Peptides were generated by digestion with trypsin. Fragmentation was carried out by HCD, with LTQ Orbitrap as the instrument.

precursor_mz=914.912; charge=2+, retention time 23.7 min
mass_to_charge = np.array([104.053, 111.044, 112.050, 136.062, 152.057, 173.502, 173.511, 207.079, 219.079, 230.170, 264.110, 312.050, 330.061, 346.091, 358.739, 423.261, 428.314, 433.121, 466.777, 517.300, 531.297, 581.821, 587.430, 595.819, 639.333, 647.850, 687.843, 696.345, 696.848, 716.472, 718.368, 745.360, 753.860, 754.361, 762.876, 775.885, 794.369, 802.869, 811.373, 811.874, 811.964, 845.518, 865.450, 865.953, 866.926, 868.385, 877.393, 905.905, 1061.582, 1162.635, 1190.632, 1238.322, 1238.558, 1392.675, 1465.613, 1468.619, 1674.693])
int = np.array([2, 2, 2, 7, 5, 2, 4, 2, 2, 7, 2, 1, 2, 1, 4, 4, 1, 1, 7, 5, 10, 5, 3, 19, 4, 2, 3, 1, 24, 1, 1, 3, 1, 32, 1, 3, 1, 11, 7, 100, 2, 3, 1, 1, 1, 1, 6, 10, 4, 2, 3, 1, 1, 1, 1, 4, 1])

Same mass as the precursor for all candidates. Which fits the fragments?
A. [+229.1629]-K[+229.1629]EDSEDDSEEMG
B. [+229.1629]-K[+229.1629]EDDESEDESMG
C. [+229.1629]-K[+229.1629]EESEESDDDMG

C, i.e. [+229.1629]-K[+229.1629]EESEESDDDMG. Matched b and y ions per candidate: 5 for A, 5 for B and 13 for C.

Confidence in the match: 99%
Matched peaks: b10²⁺ at 811.874 | b9²⁺ at 754.361 | b8²⁺ at 696.848 | b6²⁺ at 595.819 | b10-H2O²⁺ at 802.869 | prec-H2O²⁺ at 905.905 | intact tag at 230.170 | b11²⁺ at 877.393 | b7²⁺ at 639.333 | b5 at 1061.582 | b8-H2O²⁺ at 687.843 | b1 at 587.430 | b9-H2O²⁺ at 745.360 | b6 at 1190.632 | b3 at 845.518 | a6 at 1162.635 | imm M at 104.053 | y2 at 207.079 | b2 at 716.472 | int. SDDD at 433.121 | b11-H2O²⁺ at 868.385 | b8 at 1392.675